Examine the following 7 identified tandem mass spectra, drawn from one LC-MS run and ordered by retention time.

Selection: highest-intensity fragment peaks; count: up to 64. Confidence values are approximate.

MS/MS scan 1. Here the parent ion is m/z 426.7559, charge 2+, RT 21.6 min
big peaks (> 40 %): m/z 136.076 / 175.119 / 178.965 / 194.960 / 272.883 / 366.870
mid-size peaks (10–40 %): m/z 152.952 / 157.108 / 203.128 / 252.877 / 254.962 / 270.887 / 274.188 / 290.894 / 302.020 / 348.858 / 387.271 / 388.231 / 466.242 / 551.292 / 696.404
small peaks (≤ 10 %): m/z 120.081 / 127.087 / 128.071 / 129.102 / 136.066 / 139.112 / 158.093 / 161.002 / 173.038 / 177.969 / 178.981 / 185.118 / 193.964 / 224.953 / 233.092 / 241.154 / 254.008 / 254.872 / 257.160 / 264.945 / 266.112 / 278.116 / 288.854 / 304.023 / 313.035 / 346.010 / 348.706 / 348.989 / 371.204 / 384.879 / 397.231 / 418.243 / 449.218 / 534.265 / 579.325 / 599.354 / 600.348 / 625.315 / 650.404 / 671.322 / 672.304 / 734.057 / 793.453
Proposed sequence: RPPDIVR
Reliability: 98%
Formula: C37H65N13O10
Protein: Dynein axonemal heavy chain 7 (PTSG_07966, F2UGU8)
Protein positions: 2822-2828
Residues whose order the peaks leave open: P3-D4
Fragment ions:
y1 +R	175.119
y2 +V	274.188
y3 +I	387.271
y5 +PD	599.354
y6 +P	696.404
y6^2+	348.706
b4	466.242
b5 +I	579.325
y1-H2O	157.108
y1-NH3	158.093
y2-NH3	257.160
b4-NH3	449.218
precursor-NH3^2+	418.243

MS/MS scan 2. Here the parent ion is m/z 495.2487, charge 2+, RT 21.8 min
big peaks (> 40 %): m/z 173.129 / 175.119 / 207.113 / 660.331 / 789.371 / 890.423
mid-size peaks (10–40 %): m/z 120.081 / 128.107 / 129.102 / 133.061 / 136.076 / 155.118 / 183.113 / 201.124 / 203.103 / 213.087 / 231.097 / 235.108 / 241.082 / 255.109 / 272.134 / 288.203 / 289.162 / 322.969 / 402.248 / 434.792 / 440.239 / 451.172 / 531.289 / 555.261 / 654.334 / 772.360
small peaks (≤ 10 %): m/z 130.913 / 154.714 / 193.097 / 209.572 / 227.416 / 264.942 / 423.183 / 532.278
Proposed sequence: VTEEEINR
Reliability: 99%
Formula: C40H68N12O17
Protein: Outer dynein arm heavy chain beta (PTSG_09910, F2UNH5)
Protein positions: 3775-3782
Residues whose order the peaks leave open: none
Fragment ions:
y1 +R	175.119
y2 +N	289.162
y3 +I	402.248
y4 +E	531.289
y5 +E	660.331
y6 +E	789.371
y7 +T	890.423
b2 +VT	201.124
y2-NH3	272.134
b2-H2O	183.113
a2	173.129
internal TE-CO	203.103
internal TE-H2O	213.087
internal TE	231.097

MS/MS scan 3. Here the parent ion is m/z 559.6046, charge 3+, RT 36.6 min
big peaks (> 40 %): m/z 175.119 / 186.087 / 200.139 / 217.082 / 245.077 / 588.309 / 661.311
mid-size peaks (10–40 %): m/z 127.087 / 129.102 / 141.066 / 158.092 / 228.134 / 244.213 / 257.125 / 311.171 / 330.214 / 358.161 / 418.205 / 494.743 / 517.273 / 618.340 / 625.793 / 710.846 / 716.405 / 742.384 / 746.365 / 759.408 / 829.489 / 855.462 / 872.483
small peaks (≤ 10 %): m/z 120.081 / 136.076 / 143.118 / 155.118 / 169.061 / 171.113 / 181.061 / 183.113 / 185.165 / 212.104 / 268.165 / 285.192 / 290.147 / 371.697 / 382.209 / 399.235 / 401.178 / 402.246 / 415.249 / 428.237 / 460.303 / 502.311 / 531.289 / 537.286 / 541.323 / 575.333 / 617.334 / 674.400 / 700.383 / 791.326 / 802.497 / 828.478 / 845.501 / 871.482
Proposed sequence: ANAVAFDGREDEVQR
Reliability: 99%
Formula: C69H109N23O26
Protein: ubiquitinyl hydrolase 1 (PTSG_09392, F2UMH7)
Protein positions: 2782-2796
Residues whose order the peaks leave open: A1-N2, F6-D7, G8-D11, V13-Q14
Fragment ions:
y1 +R	175.119
y3 +VQ	402.246
y4 +E	531.289
y8^2+	494.743
y10^2+ +FD	625.793
y11^2+ +A	661.311
y12^2+ +V	710.846
y13^2+ +A	746.365
b2 +AN	186.087
b3 +A	257.125
b2-NH3	169.061
a2	158.092
internal RED	401.178
imm F	120.081

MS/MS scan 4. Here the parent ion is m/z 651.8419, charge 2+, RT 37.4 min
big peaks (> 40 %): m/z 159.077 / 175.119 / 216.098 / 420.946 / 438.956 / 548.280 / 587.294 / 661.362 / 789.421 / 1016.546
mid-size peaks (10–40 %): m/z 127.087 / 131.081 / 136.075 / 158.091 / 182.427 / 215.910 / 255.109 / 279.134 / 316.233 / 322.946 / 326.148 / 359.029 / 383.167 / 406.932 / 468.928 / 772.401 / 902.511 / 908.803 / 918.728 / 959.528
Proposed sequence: SAGAGGIQLSASQR
Reliability: 99%
Formula: C52H91N19O20
Protein: SPTBN1 protein (PTSG_09545, F2ULB1)
Protein positions: 885-898
Residues whose order the peaks leave open: S1-A2, S10-Q13
Fragment ions:
y1 +R	175.119
y5	548.280
y6 +L	661.362
y7 +Q	789.421
y8 +I	902.511
y9 +G	959.528
y10 +G	1016.546
b2 +SA	159.077
b3 +G	216.098
y1-NH3	158.091
y7-NH3	772.401
b5-H2O	326.148
b6-H2O	383.167
a2	131.081

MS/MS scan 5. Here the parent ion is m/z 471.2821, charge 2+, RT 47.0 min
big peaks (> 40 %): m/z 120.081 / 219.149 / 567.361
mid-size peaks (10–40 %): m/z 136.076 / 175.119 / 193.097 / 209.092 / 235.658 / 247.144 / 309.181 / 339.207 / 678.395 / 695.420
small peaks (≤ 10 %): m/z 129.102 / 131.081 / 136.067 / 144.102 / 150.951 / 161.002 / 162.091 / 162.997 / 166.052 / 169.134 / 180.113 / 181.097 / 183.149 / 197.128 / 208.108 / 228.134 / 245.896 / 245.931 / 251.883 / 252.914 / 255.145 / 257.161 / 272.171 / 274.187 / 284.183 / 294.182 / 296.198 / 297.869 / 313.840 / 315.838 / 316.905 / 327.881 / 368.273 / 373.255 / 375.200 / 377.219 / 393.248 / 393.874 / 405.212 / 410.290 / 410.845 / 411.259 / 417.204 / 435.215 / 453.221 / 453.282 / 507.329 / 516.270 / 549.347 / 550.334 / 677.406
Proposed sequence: FVQPPVVR
Reliability: 99%
Formula: C45H72N12O10
Protein: Dynein-1, subspecies f (PTSG_10214, F2UQM7)
Protein positions: 4289-4296
Residues whose order the peaks leave open: F1-V2
Fragment ions:
y1 +R	175.119
y2 +V	274.187
y3 +V	373.255
y4^2+ +P	235.658
y5 +P	567.361
y5^2+	284.183
y6 +Q	695.420
b2 +FV	247.144
b3 +Q	375.200
y2-NH3	257.161
y4-NH3	453.282
y5-NH3	550.334
y6-NH3	678.395
a2	219.149
internal PV-CO	169.134
internal PV	197.128
internal VQ	228.134
internal PPV	294.182
internal PVV	296.198
internal PPVV	393.248
imm F	120.081

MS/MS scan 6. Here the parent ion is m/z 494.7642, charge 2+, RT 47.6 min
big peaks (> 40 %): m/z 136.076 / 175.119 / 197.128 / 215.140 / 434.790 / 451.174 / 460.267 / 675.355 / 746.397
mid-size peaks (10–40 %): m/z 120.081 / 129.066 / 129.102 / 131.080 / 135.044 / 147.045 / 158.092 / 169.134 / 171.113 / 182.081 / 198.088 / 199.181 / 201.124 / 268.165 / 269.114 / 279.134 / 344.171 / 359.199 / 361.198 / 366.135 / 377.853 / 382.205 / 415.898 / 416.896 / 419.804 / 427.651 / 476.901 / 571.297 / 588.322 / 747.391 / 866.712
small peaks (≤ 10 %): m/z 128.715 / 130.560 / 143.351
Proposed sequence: ELASQVWR
Reliability: 99%
Formula: C44H69N13O13
Protein: RNA helicase (PTSG_07169, F2UE95)
Protein positions: 200-207
Residues whose order the peaks leave open: E1-L2
Fragment ions:
y1 +R	175.119
y2 +W	361.198
y3 +V	460.267
y4 +Q	588.322
y5 +S	675.355
y6 +A	746.397
y1-NH3	158.092
y2-NH3	344.171
y4-NH3	571.297
a2	215.140

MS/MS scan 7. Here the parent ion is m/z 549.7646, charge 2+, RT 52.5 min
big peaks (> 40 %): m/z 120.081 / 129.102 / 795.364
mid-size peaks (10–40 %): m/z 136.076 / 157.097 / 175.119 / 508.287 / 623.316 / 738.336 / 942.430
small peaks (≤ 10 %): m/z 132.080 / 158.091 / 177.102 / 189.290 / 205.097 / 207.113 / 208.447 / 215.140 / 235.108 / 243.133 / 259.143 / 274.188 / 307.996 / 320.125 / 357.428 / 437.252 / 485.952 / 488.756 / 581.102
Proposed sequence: GVFGDDAYVR
Reliability: 99%
Formula: C49H71N13O16
Protein: Uncharacterized protein (PTSG_11807, F2TZE6)
Protein positions: 572-581
Residues whose order the peaks leave open: G1-V2
Fragment ions:
y1 +R	175.119
y2 +V	274.188
y3 +Y	437.252
y4 +A	508.287
y5 +D	623.316
y6 +D	738.336
y7 +G	795.364
y8 +F	942.430
b2 +GV	157.097
y1-NH3	158.091
a2	129.102
internal FG-CO	177.102
internal FG	205.097
internal AY-CO	207.113
internal AY	235.108
internal FGD	320.125
imm F	120.081
imm Y	136.076

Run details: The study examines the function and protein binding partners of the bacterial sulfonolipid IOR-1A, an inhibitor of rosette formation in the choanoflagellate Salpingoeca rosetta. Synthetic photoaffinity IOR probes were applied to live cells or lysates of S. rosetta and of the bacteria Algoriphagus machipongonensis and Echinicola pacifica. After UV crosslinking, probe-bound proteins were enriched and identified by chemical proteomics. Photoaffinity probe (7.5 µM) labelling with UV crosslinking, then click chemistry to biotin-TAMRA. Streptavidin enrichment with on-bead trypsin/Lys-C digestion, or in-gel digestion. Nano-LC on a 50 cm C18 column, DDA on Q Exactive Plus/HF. Proteins were cut into peptides with trypsin.